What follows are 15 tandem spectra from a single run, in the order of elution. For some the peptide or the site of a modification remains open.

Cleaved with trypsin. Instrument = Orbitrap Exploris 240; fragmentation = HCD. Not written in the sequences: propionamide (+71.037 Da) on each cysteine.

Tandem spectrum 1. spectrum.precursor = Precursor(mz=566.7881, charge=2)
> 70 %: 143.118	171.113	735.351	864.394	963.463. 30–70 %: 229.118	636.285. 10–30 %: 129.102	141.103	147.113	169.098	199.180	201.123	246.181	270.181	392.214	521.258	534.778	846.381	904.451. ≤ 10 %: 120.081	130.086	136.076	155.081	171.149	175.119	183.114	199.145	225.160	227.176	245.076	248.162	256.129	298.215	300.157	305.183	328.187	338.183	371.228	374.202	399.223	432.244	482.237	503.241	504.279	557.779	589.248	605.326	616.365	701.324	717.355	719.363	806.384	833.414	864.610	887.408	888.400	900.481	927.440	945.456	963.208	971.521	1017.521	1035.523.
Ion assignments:
| m/z | ion |
|---|---|
| 147.113 | y1 +K |
| 246.181 | y2 +V |
| 432.244 | y4 +AD |
| 616.365 | y6 +AI |
| 1035.523 | y10 |
| 169.098 | b2 +PA |
| 256.129 | b3 +S |
| 701.324 | b7 |
| 887.408 | b9 +AD |
| 129.102 | y1-H2O |
| 130.086 | y1-NH3 |
| 900.481 | y9-CH4SO |
| 971.521 | y10-CH4SO |
| 1017.521 | y10-H2O |
| 141.103 | a2 |
| 557.779 | p-H2O^2+ |
Top candidate: PASNM[+15.9949]AIADVK
Match probability: 70%

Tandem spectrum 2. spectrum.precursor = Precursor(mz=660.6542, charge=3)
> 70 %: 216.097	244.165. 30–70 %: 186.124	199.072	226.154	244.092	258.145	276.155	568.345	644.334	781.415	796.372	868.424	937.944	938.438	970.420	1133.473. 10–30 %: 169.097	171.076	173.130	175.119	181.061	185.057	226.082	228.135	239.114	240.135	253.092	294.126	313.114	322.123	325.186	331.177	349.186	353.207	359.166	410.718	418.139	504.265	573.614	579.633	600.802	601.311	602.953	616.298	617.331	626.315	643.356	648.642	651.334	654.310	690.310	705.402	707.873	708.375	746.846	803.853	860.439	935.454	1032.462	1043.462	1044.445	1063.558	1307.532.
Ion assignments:
| m/z | ion |
|---|---|
| 244.165 | y2 +PK |
| 568.345 | y5 +PNL |
| 705.402 | y6 +H |
| 353.207 | y6^2+ |
| 410.718 | y7^2+ +D |
| 935.454 | y8 +D |
| 1063.558 | y9 +K |
| 600.802 | y10^2+ +H |
| 651.334 | y11^2+ +T |
| 707.873 | y12^2+ +L |
| 781.415 | y13^2+ +F |
| 868.424 | y14^2+ +C |
| 244.092 | b2 +NE |
| 418.139 | b3 +C |
| 226.154 | y2-H2O |
| 226.082 | b2-H2O |
| 216.097 | a2 |
| 654.310 | p-H2O^3+ |
| 325.186 | PNL internal |
| 708.375 | y12^2+ isotope |
Top candidate: NECFLTHKDDHPNLPK picked at isotope +1
Match probability: 99%
Cleavages seen: 11 of 15

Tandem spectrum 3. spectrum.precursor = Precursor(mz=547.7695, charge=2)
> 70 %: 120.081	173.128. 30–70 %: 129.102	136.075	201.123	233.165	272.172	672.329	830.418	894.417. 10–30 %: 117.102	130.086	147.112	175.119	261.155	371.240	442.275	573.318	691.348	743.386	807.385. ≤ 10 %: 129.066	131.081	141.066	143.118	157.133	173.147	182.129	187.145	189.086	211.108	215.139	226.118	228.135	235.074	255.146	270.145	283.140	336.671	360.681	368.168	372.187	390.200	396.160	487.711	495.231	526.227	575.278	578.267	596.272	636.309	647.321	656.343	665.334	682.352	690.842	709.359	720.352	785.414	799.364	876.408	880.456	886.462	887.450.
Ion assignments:
| m/z | ion |
|---|---|
| 175.119 | y1 +R |
| 272.172 | y2 +P |
| 371.240 | y3 +V |
| 442.275 | y4 +A |
| 573.318 | y5 +M |
| 720.352 | y6 +M[+15.9949] |
| 360.681 | y6^2+ |
| 807.385 | y7 +S |
| 894.417 | y8 +S |
| 201.123 | b2 +SL |
| 255.146 | y2-NH3 |
| 743.386 | y7-CH4SO |
| 830.418 | y8-CH4SO |
| 876.408 | y8-H2O |
| 270.145 | b3-H2O |
| 173.128 | a2 |
Top candidate: SLSSM[+15.9949]MAVPR
Match probability: 98%
Precursor error: -1.4 ppm
Cleavages seen: 8 of 9

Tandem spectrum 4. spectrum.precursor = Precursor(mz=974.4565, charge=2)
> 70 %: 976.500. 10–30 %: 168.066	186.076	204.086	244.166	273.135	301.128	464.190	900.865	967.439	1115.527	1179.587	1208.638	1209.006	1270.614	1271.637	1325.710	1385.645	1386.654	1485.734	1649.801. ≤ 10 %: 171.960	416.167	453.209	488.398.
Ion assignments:
| m/z | ion |
|---|---|
| 244.166 | y2 +PK |
| 1270.614 | y12 |
| 1385.645 | y13 +D |
| 301.128 | b2 +NW |
| 464.190 | b3 +Y |
| 273.135 | a2 |
Top candidate: NWYVDGVETHTATTEPK
Match probability: 90%
Precursor error: -1.3 ppm
Cleavages seen: 5 of 16

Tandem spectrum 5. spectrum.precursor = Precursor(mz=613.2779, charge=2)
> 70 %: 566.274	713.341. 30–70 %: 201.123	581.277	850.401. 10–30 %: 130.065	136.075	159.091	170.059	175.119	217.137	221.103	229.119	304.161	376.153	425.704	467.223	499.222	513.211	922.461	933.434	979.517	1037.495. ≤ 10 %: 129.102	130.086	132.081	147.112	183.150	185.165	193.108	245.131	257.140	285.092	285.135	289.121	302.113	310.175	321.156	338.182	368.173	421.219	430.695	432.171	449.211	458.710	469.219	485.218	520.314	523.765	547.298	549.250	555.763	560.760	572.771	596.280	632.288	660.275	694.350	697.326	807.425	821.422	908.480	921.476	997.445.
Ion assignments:
| m/z | ion |
|---|---|
| 175.119 | y1 +R |
| 338.182 | y2 +Y |
| 469.219 | y3 +M |
| 566.274 | y4 +P |
| 713.341 | y5 +F |
| 850.401 | y6 +H |
| 425.704 | y6^2+ |
| 997.445 | y7 +M[+15.9949] |
| 499.222 | y7^2+ |
| 555.763 | y8^2+ +I |
| 229.119 | b2 +N[+0.9840]I |
| 376.153 | b3 +M[+15.9949] |
| 513.211 | b4 +H |
| 660.275 | b5 +F |
| 321.156 | y2-NH3 |
| 549.250 | y4-NH3 |
| 933.434 | y7-CH4SO |
| 467.223 | y7-CH4SO^2+ |
| 523.765 | y8-CH4SO^2+ |
| 449.211 | b4-CH4SO |
| 596.280 | b5-CH4SO |
| 201.123 | a2 |
| 485.218 | a4 |
| 632.288 | a5 |
| 581.277 | p-CH4SO^2+ |
| 257.140 | HF-CO internal |
| 285.135 | HF internal |
| 432.171 | M[+15.9949]HF internal |
| 136.075 | imm. Y |
Top candidate: N[+0.9840]IM[+15.9949]HFPMYR
Match probability: 99%
Precursor error: -0.6 ppm
Cleavages seen: 8 of 8

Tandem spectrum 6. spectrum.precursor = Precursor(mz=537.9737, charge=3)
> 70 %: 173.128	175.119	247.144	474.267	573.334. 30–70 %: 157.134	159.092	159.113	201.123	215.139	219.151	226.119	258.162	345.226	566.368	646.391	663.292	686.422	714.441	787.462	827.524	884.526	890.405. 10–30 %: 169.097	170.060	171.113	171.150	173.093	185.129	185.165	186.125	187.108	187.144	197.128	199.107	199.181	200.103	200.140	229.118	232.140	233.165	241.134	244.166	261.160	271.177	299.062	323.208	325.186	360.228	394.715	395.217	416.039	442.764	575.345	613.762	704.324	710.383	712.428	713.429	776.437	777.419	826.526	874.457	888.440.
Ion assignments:
| m/z | ion |
|---|---|
| 175.119 | y1 +R |
| 232.140 | y2 +G |
| 345.226 | y3 +I |
| 474.267 | y4 +E |
| 573.334 | y5 +V |
| 686.422 | y6 +L |
| 787.462 | y7 +T |
| 884.526 | y8 +P |
| 442.764 | y8^2+ |
| 200.140 | b2 +KA |
| 710.383 | b7-H2O |
Top candidate: KAP[+15.9949]QVSTPTLVEIGR
Match probability: 65%

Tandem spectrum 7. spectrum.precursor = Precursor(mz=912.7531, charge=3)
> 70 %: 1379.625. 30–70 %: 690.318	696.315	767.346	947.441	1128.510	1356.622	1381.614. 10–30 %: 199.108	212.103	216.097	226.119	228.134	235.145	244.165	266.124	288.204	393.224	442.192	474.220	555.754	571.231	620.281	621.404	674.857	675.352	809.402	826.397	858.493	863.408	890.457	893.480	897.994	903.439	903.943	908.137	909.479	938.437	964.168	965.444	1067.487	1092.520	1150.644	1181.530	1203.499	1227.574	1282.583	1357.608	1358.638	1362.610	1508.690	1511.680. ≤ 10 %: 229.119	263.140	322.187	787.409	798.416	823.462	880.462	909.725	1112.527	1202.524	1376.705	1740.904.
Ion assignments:
| m/z | ion |
|---|---|
| 322.187 | y2 +FR |
| 393.224 | y3 +A |
| 696.315 | y5 +CE |
| 809.402 | y6 +I |
| 938.437 | y7 +E |
| 1067.487 | y8 +E |
| 1181.530 | y9 +N |
| 1282.583 | y10 +T |
| 1379.625 | y11 +P |
| 690.318 | y11^2+ |
| 1508.690 | y12 +E |
| 266.124 | b2 +HQ |
| 620.281 | b5 +PQE |
| 767.346 | b6 +F |
| 965.444 | b8 +PT |
| 1128.510 | b9 +Y |
| 1227.574 | b10 +V |
| 1356.622 | b11 +E |
| 1362.610 | y11-NH3 |
| 947.441 | b8-H2O |
| 474.220 | b8-H2O^2+ |
| 555.754 | b9-H2O^2+ |
| 199.108 | PT internal |
| 216.097 | TN internal |
| 226.119 | QP internal |
| 229.119 | VE internal |
| 235.145 | YV-CO internal |
| 263.140 | YV internal |
| 442.192 | EPTN internal |
Top candidate: HQPQEFPTYVEPTNEEICEAFR picked at isotope +1
Match probability: 99%
Cleavages seen: 15 of 21

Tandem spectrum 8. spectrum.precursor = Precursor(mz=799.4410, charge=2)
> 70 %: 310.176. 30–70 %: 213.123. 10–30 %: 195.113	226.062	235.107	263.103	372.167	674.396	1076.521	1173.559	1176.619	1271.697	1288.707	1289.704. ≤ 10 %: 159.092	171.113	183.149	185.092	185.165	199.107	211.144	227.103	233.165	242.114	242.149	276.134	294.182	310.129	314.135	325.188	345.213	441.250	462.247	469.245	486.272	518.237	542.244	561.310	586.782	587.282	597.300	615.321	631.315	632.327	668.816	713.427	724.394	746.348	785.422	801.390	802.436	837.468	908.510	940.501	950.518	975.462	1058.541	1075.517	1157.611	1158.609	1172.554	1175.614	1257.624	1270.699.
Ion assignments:
| m/z | ion |
|---|---|
| 213.123 | y2 +PP |
| 310.176 | y3 +P |
| 227.103 | b2 +EP |
| 1175.614 | b10 |
| 1288.707 | b11 +L |
| 195.113 | y2-H2O |
| 469.245 | b4-H2O |
| 597.300 | b5-H2O |
| 1058.541 | b9-H2O |
| 1157.611 | b10-H2O |
| 1270.699 | b11-H2O |
| 199.107 | a2 |
| 183.149 | PL-CO internal |
| 211.144 | PL internal |
| 276.134 | FQ internal |
| 325.188 | PQV internal |
| 462.247 | PQVH internal |
| 486.272 | PLFQ internal |
| 674.396 | PQVHVL internal |
| 1158.609 | b10-H2O isotope |
| 1176.619 | b10 isotope |
Top candidate: EPLFQPQVHVLPPP
Match probability: 90%
Precursor error: +0.6 ppm
Cleavages seen: 4 of 13

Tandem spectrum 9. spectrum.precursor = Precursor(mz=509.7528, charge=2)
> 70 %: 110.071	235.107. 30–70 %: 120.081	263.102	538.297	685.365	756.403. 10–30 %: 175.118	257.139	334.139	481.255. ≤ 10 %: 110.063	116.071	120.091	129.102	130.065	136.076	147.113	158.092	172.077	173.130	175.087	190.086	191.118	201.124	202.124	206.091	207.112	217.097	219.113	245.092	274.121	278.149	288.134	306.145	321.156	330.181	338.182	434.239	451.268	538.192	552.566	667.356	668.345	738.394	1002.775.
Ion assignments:
| m/z | ion |
|---|---|
| 175.118 | y1 +R |
| 338.182 | y2 +Y |
| 451.268 | y3 +L |
| 538.297 | y4 +S |
| 685.365 | y5 +F |
| 756.403 | y6 +A |
| 263.102 | b2 +DF |
| 334.139 | b3 +A |
| 158.092 | y1-NH3 |
| 321.156 | y2-NH3 |
| 434.239 | y3-NH3 |
| 667.356 | y5-H2O |
| 668.345 | y5-NH3 |
| 738.394 | y6-H2O |
| 245.092 | b2-H2O |
| 235.107 | a2 |
| 306.145 | a3 |
| 173.130 | SL-CO internal |
| 191.118 | FA-CO internal |
| 201.124 | SL internal |
| 219.113 | FA internal |
| 120.081 | imm. F |
| 136.076 | imm. Y |
Top candidate: DFAFSLYR
Match probability: 99%
Precursor error: -0.9 ppm
Cleavages seen: 6 of 7

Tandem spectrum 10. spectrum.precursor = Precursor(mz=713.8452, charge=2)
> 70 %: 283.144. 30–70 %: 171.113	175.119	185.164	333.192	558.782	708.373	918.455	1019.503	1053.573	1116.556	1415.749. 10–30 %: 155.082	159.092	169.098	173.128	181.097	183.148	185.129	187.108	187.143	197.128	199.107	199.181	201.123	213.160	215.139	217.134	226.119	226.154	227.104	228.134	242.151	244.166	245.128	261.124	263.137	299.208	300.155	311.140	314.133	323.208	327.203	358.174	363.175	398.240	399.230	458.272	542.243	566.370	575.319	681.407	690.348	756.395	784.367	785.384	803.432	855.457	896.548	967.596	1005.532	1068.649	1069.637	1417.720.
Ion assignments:
| m/z | ion |
|---|---|
| 333.192 | y2 +WK |
| 575.319 | y4 +IE |
| 690.348 | y5 +D |
| 803.432 | y6 +I |
| 918.455 | y7 +D |
| 1019.503 | y8 +T |
| 1116.556 | y9 +P |
| 558.782 | y9^2+ |
| 311.140 | b2 +FY |
| 283.144 | a2 |
| 314.133 | PTD internal |
| 542.243 | PTDID internal |
| 159.092 | imm. W |
Top candidate: FYPTDIDIEWK
Match probability: 99%
Precursor error: -4.1 ppm
Cleavages seen: 7 of 10

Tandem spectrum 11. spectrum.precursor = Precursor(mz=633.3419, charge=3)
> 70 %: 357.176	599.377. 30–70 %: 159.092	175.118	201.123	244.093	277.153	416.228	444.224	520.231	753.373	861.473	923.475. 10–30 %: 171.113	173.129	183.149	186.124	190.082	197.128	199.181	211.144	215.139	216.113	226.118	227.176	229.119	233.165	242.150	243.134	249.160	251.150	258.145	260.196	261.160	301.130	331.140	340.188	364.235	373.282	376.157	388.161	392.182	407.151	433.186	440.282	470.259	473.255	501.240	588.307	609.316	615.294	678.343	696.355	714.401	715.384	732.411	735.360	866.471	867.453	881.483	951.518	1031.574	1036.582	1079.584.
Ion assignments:
| m/z | ion |
|---|---|
| 260.196 | y2 +LK |
| 373.282 | y3 +L |
| 599.377 | y5 +PE |
| 714.401 | y6 +D |
| 861.473 | y7 +F |
| 1031.574 | y9 +GL |
| 251.150 | b2 +IH |
| 364.235 | b3 +L |
| 609.316 | b5 +MN |
| 696.355 | b6 +S |
| 753.373 | b7 +G |
| 866.471 | b8 +I |
| 923.475 | b9 +G |
| 678.343 | b6-H2O |
| 735.360 | b7-H2O |
| 867.453 | b16-NH3^2+ |
| 258.145 | SGI internal |
| 340.188 | PEL internal |
Top candidate: IHLMNSGIGLFDPELLK picked at isotope +1
Match probability: 90%
Cleavages seen: 12 of 16

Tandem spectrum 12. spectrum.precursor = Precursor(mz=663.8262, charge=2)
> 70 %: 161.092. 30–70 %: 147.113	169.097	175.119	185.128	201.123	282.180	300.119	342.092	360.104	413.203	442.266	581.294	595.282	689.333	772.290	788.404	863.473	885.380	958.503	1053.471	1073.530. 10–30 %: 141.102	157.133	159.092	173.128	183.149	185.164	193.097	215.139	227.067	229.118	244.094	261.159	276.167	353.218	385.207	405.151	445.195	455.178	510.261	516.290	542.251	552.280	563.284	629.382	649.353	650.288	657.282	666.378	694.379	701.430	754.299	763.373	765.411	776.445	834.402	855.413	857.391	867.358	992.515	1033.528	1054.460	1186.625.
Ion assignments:
| m/z | ion |
|---|---|
| 161.092 | y2 +AA |
| 442.266 | y5 +PAL |
| 360.104 | b3 +EDD |
| 657.282 | b6 +LPS |
| 772.290 | b7 +D |
| 885.380 | b8 +L |
| 1053.471 | b10 +PA |
| 227.067 | b2-H2O |
| 342.092 | b3-H2O |
| 455.178 | b4-H2O |
| 754.299 | b7-H2O |
| 857.391 | a8 |
| 282.180 | LPA internal |
| 300.119 | PSD internal |
| 353.218 | PALA internal |
| 413.203 | DLPS internal |
| 581.294 | PSDLPA internal |
Top candidate: EDDLPSDLPALAA
Match probability: 99%
Precursor error: +2.1 ppm
Cleavages seen: 6 of 12

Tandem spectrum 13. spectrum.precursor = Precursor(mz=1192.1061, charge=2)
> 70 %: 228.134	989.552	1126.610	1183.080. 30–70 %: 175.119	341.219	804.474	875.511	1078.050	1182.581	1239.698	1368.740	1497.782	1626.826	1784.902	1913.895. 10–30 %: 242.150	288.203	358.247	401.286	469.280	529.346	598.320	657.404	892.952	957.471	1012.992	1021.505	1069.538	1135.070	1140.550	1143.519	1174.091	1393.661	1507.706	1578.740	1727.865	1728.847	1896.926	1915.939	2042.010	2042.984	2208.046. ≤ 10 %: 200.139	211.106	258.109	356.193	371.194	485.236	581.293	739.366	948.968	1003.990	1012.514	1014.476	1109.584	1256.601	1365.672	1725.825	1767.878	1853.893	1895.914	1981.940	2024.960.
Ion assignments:
| m/z | ion |
|---|---|
| 175.119 | y1 +R |
| 288.203 | y2 +L |
| 401.286 | y3 +L |
| 529.346 | y4 +Q |
| 657.404 | y5 +Q |
| 804.474 | y6 +F |
| 875.511 | y7 +A |
| 989.552 | y8 +N |
| 1126.610 | y9 +H |
| 1239.698 | y10 +L |
| 1368.740 | y11 +E |
| 1497.782 | y12 +E |
| 1626.826 | y13 +E |
| 1727.865 | y14 +T |
| 1784.902 | y15 +G |
| 892.952 | y15^2+ |
| 957.471 | y16^2+ +E |
| 2042.010 | y17 +Q |
| 1021.505 | y17^2+ |
| 1078.050 | y18^2+ +L |
| 1135.070 | y19^2+ +N |
| 228.134 | b2 +LN |
| 341.219 | b3 +L |
| 469.280 | b4 +Q |
| 598.320 | b5 +E |
| 1014.476 | b9 |
| 1143.519 | b10 +E |
| 1256.601 | b11 +L |
| 1393.661 | b12 +H |
| 1507.706 | b13 +N |
| 1578.740 | b14 +A |
| 1725.825 | b15 +F |
| 1981.940 | b17 +QQ |
| 1109.584 | y9-NH3 |
| 1767.878 | y15-NH3 |
| 1895.914 | y16-H2O |
| 1896.926 | y16-NH3 |
| 2024.960 | y17-NH3 |
| 1012.992 | y17-NH3^2+ |
| 1069.538 | y18-NH3^2+ |
| 211.106 | b2-NH3 |
| 581.293 | b5-NH3 |
| 739.366 | b7-NH3 |
| 200.139 | a2 |
| 1365.672 | a12 |
| 242.150 | LQ internal |
| 258.109 | QE internal |
| 356.193 | NLQ internal |
| 371.194 | LQE internal |
| 485.236 | NLQE internal |
Top candidate: LNLQEGTEEELHNAFQQLLR picked at isotope +1
Match probability: 99%
Cleavages seen: 19 of 19

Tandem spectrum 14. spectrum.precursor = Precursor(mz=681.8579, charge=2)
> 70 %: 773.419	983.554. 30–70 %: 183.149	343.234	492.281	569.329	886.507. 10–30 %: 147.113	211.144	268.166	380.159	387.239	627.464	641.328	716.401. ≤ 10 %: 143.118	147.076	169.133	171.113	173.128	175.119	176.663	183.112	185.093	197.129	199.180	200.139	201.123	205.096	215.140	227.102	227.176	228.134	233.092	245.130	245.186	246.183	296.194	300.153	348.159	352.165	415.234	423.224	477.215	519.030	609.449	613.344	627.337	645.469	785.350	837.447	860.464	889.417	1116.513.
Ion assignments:
| m/z | ion |
|---|---|
| 147.113 | y1 +K |
| 246.183 | y2 +V |
| 343.234 | y3 +P |
| 569.329 | y5 +PE |
| 716.401 | y6 +F |
| 773.419 | y7 +G |
| 886.507 | y8 +L |
| 983.554 | y9 +P |
| 492.281 | y9^2+ |
| 233.092 | b2 +[+27.9949]-GF |
| 380.159 | b3 +F |
| 477.215 | b4 +P |
| 205.096 | a2 |
| 352.165 | a3 |
| 143.118 | LG-CO internal |
| 169.133 | PV-CO internal |
| 171.113 | LG internal |
| 183.149 | PL-CO internal |
| 197.129 | PV internal |
| 211.144 | PL internal |
| 227.102 | PE internal |
| 245.130 | FP internal |
| 268.166 | PLG internal |
| 415.234 | FPLG internal |
| 423.224 | PEPV internal |
| 641.328 | PLGFPE internal |
Top candidate: [+27.9949]-GFFPLGFPEPVK
Match probability: 85%
Precursor error: -0.5 ppm
Cleavages seen: 9 of 11

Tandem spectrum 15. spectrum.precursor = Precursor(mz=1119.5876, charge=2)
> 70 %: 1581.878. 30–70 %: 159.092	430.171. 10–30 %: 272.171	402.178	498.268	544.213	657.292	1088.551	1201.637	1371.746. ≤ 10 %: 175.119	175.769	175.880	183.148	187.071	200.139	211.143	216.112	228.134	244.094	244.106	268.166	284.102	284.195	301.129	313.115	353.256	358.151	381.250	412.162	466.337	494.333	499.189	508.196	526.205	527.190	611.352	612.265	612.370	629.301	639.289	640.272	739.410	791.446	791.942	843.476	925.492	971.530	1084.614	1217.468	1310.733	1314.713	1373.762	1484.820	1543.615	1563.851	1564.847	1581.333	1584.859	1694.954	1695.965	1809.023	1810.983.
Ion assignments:
| m/z | ion |
|---|---|
| 175.119 | y1 +R |
| 272.171 | y2 +P |
| 498.268 | y4 +PE |
| 611.352 | y5 +L |
| 739.410 | y6 +Q |
| 925.492 | y7 +W |
| 1088.551 | y8 +Y |
| 1201.637 | y9 +L |
| 1314.713 | y10 +L |
| 1371.746 | y11 +G |
| 1484.820 | y12 +I |
| 1581.878 | y13 +P |
| 791.446 | y13^2+ |
| 1694.954 | y14 +I |
| 1809.023 | y15 +N |
| 187.071 | b2 +[+27.9949]-SA |
| 244.094 | b3 +G |
| 430.171 | b4 +W |
| 544.213 | b5 +N |
| 657.292 | b6 +I |
| 1563.851 | y13-H2O |
| 1564.847 | y13-NH3 |
| 412.162 | b4-H2O |
| 526.205 | b5-H2O |
| 527.190 | b5-NH3 |
| 639.289 | b6-H2O |
| 640.272 | b6-NH3 |
| 402.178 | a4 |
| 629.301 | a6 |
| 183.148 | IP-CO internal |
| 200.139 | NI-CO internal |
| 211.143 | IP internal |
| 216.112 | GW-CO internal |
| 228.134 | NI internal |
| 244.106 | GW internal |
| 268.166 | PIG internal |
| 284.195 | IGL internal |
| 301.129 | WN internal |
| 358.151 | GWN internal |
| 381.250 | IPIG internal |
| 494.333 | PIGLL internal |
| 159.092 | imm. W |
| 791.942 | y13^2+ isotope |
| 1695.965 | y14 isotope |
Top candidate: [+27.9949]-SAGWNIPIGLLYWQLPEPR
Match probability: 80%